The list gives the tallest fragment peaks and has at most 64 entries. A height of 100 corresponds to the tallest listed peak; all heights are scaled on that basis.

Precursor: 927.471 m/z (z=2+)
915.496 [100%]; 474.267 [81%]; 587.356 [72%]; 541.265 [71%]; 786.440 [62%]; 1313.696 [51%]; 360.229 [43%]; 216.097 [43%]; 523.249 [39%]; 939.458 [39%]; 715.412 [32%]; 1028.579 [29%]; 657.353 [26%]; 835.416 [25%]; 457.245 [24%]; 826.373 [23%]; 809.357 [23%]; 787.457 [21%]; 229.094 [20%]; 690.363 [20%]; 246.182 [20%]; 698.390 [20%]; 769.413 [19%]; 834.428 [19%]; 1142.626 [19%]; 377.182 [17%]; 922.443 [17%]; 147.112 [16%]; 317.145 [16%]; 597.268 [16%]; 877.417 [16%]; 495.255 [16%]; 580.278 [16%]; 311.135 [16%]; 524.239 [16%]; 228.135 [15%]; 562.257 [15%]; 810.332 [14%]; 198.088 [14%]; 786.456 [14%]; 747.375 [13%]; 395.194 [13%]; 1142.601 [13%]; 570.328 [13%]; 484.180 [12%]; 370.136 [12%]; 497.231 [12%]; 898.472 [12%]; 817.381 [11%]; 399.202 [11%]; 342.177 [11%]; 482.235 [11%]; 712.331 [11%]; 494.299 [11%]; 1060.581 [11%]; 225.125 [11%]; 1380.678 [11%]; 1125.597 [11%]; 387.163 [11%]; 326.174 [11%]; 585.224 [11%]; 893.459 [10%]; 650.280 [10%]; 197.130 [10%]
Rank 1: (-17.03)-QLTNTGNNIEAQLNNVK
Assignment confidence: high, 99%
Molecular formula: C77H128N24O29; Matched intensity: 75%; Bond coverage: 13 of 16; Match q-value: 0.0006
Peak identities:
915.496 [100%] y8; 474.267 [81%] y4; 587.356 [72%] y5; 541.265 [71%] b5; 786.440 [62%] y7; 1313.696 [51%] y12; 360.229 [43%] y3; 216.097 [43%] int(TN); 523.249 [39%] b5-H2O; 939.458 [39%] b9; 715.412 [32%] y6; 1028.579 [29%] y9; 657.353 [26%] y12 2+; 835.416 [25%] unknown; 457.245 [24%] y4-NH3; 826.373 [23%] b8; 809.357 [23%] b8-NH3; 787.457 [21%] unknown; 229.094 [20%] int(NN); 690.363 [20%] unknown; 246.182 [20%] y2; 698.390 [20%] y6-NH3; 769.413 [19%] y7-NH3; 834.428 [19%] unknown; 1142.626 [19%] y10; 377.182 [17%] unknown; 922.443 [17%] b9-NH3; 147.112 [16%] y1; 317.145 [16%] int(TNT); 597.268 [16%] unknown; 877.417 [16%] unknown; 495.255 [16%] unknown; 580.278 [16%] b6-H2O; 311.135 [16%] unknown; 524.239 [16%] b5-NH3; 228.135 [15%] int(NI); 562.257 [15%] unknown; 810.332 [14%] unknown; 198.088 [14%] int(TN-H2O); 786.456 [14%] unknown; 747.375 [13%] unknown; 395.194 [13%] unknown; 1142.601 [13%] unknown; 570.328 [13%] y5-NH3; 484.180 [12%] unknown; 370.136 [12%] unknown; 497.231 [12%] unknown; 898.472 [12%] y8-NH3; 817.381 [11%] unknown; 399.202 [11%] int(GNNI); 342.177 [11%] int(NNI); 482.235 [11%] unknown; 712.331 [11%] b7; 494.299 [11%] unknown; 1060.581 [11%] unknown; 225.125 [11%] b2; 1380.678 [11%] b13; 1125.597 [11%] y10-NH3; 387.163 [11%] int(NTGN); 326.174 [11%] b3; 585.224 [11%] unknown; 893.459 [10%] unknown; 650.280 [10%] unknown; 197.130 [10%] a2

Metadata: Sample species: Schistosoma haematobium. First in-depth proteomic characterisation of Schistosoma haematobium extracts that interact with the host: adult excretory/secretory products, adult tegument, egg excretory/secretory products and soluble egg antigens. Adult ES, tegument and egg ES were fractionated by OFFGEL electrophoresis into 24 fractions per replicate, while soluble egg antigen samples were digested in solution; numbers of replicates differ between extracts. The sample: run type: fraction series; strain: Egyptian strain; extract: OFFGEL fraction, trypsin digest; fraction: 10. Protein digestion was performed with trypsin. Instrument | TripleTOF 5600.